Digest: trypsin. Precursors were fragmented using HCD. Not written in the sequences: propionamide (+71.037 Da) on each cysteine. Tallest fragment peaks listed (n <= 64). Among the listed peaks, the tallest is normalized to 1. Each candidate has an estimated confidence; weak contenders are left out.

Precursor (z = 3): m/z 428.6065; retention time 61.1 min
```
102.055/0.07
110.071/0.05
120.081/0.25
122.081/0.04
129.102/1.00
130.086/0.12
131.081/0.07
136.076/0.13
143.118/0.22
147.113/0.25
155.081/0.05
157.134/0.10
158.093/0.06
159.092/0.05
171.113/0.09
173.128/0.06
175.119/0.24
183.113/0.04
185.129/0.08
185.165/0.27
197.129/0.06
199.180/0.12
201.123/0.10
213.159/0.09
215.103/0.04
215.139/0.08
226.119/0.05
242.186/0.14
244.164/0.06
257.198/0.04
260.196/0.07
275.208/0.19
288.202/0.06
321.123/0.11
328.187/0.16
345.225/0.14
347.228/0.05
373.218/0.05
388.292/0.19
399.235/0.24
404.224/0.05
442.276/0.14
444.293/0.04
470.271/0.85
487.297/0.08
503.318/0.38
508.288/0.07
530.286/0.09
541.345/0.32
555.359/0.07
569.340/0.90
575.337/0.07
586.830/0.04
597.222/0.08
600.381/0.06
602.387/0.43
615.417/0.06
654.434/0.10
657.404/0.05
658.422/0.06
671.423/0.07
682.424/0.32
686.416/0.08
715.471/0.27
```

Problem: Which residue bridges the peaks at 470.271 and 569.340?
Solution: A difference of 99.069 is observed; it matches valine (V), residue mass 99.068.

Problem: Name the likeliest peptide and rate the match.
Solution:
1. RLEAVLVDLKK - 0.99

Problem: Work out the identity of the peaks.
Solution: 147.113 [y1], 275.208 [y2], 388.292 [y3], 503.318 [y4], 602.387 [y5], 715.471 [y6], 399.235 [b3], 470.271 [b4], 569.340 [b5], 682.424 [b6], 129.102 [y1-H2O], 130.086 [y1-NH3], 257.198 [y2-H2O], 442.276 [a4], 541.345 [a5], 654.434 [a6], 143.118 [int. AV-CO], 171.113 [int. AV], 185.165 [int. VL-CO], 213.159 [int. VL], 215.103 [int. VD], 242.186 [int. LK], 328.187 [int. LVD], 102.055 [Imm-E]

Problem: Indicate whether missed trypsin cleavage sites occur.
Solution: No cut occurred after R1 and K10, so the count is 2.